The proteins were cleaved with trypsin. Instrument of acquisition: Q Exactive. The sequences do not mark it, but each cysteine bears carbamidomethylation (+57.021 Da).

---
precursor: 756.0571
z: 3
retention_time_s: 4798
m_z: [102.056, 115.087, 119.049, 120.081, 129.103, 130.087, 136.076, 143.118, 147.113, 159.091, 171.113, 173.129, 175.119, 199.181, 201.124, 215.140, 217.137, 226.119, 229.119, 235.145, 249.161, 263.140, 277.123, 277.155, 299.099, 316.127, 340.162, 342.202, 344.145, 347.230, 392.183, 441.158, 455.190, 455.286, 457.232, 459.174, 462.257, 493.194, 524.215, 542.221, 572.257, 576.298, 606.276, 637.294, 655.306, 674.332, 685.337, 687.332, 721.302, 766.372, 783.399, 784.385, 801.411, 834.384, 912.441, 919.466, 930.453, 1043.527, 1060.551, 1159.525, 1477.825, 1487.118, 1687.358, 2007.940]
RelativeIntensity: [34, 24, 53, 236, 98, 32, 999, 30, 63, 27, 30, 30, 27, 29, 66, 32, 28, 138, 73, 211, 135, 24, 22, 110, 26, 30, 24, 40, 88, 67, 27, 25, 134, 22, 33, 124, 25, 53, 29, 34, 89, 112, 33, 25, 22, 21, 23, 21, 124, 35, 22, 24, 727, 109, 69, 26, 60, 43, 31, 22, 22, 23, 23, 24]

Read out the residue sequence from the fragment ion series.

The uncharged mass of the precursor at m/z 756.0571 (3+) is 2265.149 Da.

y series, read from the C-terminus, starting from water plus a proton (19.018):
y1 147.113: +128.095 = K
y3 347.230: +200.117 = possibly L/I + S, or T + V (order not shown)
y4 462.257: +115.027 = D
y5 576.298: +114.041 = N
y7 801.411: +225.113 = possibly P + Q (order not shown)
y8 930.453: +129.042 = E
y9 1043.527: +113.074 = L/I
Delta (MH+ - last y): 1222.63 = a gap (residues unknown)

b series, N-terminal residue first, counted from a proton (1.007):
b2 263.140: +262.133 = possibly V + Y (order not shown)
b4 493.194: +230.054 = possibly D + D
b5 606.276: +113.082 = L/I
b6 721.302: +115.026 = D
b7 834.384: +113.082 = L/I
b9 1060.551: +226.167 = possibly L/I + L/I

Given the precursor mass, the b ion at 1060.551 and the y ion at 1043.527 break bonds that are 163.09 apart: Y

From these steps alone: <gap 262.133><gap 230.054>LDL<gap 226.167>YLE<gap 225.113>ND<gap 200.117>K. Any L could be I.

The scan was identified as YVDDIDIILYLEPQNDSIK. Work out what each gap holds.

Gap 262.133 -> YV (262.132)
Gap 230.054 -> DD (230.054)
Gap 226.167 -> IL (226.168)
Gap 225.113 -> PQ (225.111)
Gap 200.117 -> SI (200.116)
Calculated mass 2265.142 Da; observed 2265.149 Da.

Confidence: firm
Interpreted peaks: 102.056 (imm. E) | 129.103 (y1-H2O) | 130.087 (y1-NH3) | 136.076 (imm. Y) | 147.113 (y1) | 173.129 (int(SI-CO)) | 201.124 (int(SI)) | 226.119 (int(PQ)) | 229.119 (int(DI)) | 235.145 (a2) | 249.161 (int(LY-CO)) | 263.140 (b2) | 277.155 (int(LY)) | 340.162 (int(PQN)) | 342.202 (int(IDI)) | 344.145 (int(DDI)) | 347.230 (y3) | 455.190 (int(PQND)) | 455.286 (int(IDII)) | 457.232 (int(DIDI)) | 459.174 (int(DDID)) | 462.257 (y4) | 493.194 (b4) | 542.221 (int(PQNDS)) | 576.298 (y5) | 606.276 (b5) | 655.306 (int(PQNDSI)) | 687.332 (y6-NH3) | 721.302 (b6) | 783.399 (y7-H2O) | 784.385 (y7-NH3) | 801.411 (y7) | 834.384 (b7) | 912.441 (y8-H2O) | 930.453 (y8) | 1043.527 (y9) | 1060.551 (b9)